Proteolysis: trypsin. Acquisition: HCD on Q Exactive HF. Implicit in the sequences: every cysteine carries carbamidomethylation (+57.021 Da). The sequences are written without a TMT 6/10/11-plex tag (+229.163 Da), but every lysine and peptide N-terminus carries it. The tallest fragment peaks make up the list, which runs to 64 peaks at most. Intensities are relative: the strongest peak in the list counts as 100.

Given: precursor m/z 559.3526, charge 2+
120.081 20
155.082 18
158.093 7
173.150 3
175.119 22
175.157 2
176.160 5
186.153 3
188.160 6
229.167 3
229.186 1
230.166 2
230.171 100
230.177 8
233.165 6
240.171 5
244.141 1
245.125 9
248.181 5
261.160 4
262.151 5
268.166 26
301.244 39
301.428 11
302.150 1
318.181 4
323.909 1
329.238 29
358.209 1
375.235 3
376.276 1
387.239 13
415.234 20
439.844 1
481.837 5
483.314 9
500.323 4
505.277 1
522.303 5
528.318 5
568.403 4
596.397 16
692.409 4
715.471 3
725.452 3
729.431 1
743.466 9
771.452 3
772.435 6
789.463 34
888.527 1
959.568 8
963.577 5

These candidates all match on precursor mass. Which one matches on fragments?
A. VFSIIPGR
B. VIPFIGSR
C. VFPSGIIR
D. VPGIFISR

Result: D, VPGIFISR. Looking at matched b and y ions, we get 3 for A, 4 for B, 3 for C and 10 for D.

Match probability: 0.99
Peak labels: imm(F) 120.081 | internal-PG 155.082 | y_1-17 158.093 | y_1 175.119 | intact tag 230.171 | internal-IF-28 233.165 | y_2-18 244.141 | y_2-17 245.125 | internal-IF 261.160 | y_2 262.151 | internal-PGI 268.166 | a_1 301.244 | internal-GIF 318.181 | b_1 329.238 | y_3-17 358.209 | y_3 375.235 | internal-PGIF 415.234 | b_3 483.314 | y_4-17 505.277 | y_4 522.303 | internal-PGIFI 528.318 | a_4 568.403 | b_4 596.397 | y_6 692.409 | a_5 715.471 | b_5-18 725.452 | b_5 743.466 | y_7-18 771.452 | y_7-17 772.435 | y_7 789.463